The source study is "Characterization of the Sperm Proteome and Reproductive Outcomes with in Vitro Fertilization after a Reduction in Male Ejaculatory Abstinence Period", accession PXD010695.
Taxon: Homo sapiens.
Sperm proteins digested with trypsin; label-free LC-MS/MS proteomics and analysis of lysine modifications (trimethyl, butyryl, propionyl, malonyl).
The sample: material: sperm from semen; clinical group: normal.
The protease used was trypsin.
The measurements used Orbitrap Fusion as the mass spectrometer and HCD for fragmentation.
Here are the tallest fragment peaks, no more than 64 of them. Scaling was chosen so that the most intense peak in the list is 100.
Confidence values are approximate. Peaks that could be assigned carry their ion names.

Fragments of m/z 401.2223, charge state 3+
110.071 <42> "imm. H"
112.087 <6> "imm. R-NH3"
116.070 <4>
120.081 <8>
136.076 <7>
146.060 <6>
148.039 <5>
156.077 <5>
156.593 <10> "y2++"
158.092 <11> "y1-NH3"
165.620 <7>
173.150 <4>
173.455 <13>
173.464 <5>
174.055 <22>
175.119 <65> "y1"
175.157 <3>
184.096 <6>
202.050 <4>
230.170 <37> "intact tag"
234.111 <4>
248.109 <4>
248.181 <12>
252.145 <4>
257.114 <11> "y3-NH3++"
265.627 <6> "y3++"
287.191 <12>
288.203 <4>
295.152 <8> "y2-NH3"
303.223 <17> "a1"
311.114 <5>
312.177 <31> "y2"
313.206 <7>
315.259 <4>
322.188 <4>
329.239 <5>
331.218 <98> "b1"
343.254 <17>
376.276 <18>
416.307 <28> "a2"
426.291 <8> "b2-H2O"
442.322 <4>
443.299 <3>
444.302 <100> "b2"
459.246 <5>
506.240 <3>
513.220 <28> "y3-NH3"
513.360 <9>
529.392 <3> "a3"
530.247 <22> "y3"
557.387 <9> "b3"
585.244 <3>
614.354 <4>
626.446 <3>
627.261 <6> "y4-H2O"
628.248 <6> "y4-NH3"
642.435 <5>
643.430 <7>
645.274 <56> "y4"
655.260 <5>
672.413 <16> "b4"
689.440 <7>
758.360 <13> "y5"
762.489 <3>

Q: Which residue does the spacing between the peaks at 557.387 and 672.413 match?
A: gap=115.026; residue=aspartate (D); residue mass=115.027

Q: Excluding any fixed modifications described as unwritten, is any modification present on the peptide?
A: Yes, the following: a TMT 6/10/11-plex tag on the N-terminus and dioxidation on W5.

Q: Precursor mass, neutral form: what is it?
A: The m/z less the proton mass (1.00728), all multiplied by 3, is 1200.645 Da.

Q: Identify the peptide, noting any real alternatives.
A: (+229.16)-TLIDW(+31.99)HR
Probability: 90%

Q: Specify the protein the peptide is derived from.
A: F-actin-capping protein subunit alpha-3 (CAPZA3, Q96KX2), residues 265 to 271.

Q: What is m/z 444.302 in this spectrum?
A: It is b2 at m/z 444.302: the first 2 residues (TL), charge 1+.